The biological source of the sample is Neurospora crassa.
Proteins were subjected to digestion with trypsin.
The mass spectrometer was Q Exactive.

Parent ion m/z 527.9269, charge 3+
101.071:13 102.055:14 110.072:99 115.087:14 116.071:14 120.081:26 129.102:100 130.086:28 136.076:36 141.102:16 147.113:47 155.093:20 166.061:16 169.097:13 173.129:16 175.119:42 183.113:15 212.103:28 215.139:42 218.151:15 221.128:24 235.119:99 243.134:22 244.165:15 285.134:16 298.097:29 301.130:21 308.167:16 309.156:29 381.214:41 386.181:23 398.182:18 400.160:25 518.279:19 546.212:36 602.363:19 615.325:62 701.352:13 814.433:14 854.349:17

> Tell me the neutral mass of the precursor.
Neutral mass: 1580.759 Da; formula: (m/z − 1.00728) × 3.

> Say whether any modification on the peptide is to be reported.
Yes, list carbamidomethylation on C4.

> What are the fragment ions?
147.11 -> y1 +K, 218.15 -> y2 +A, 381.21 -> y3 +Y, 518.28 -> y4 +H, 615.33 -> y5 +P, 308.17 -> y5++, 386.18 -> b3 +TFH, 546.21 -> b4 +C[+57.0215], 854.35 -> b7 +PPN, 129.10 -> y1-H2O, 130.09 -> y1-NH3, 221.13 -> a2, 212.10 -> internal PN, 235.12 -> internal PH, 285.13 -> internal FH, 298.10 -> internal HC[+57.0215], 301.13 -> internal HY, 309.16 -> internal PPN, 398.18 -> internal PHY, 110.07 -> immonium H, 120.08 -> immonium F, 136.08 -> immonium Y

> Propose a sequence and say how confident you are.
TFHC[+57.0215]PPNIPHYAK, near certain

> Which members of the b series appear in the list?
b3, b4 and b7.

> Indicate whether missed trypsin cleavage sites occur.
None.

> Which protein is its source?
Methionine aminopeptidase (NCU06923, Q7S3D0), residues 286 to 298.

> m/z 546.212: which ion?
m/z 546.212 is identified as b4, representing the first 4 residues (TFHC), charge 1+.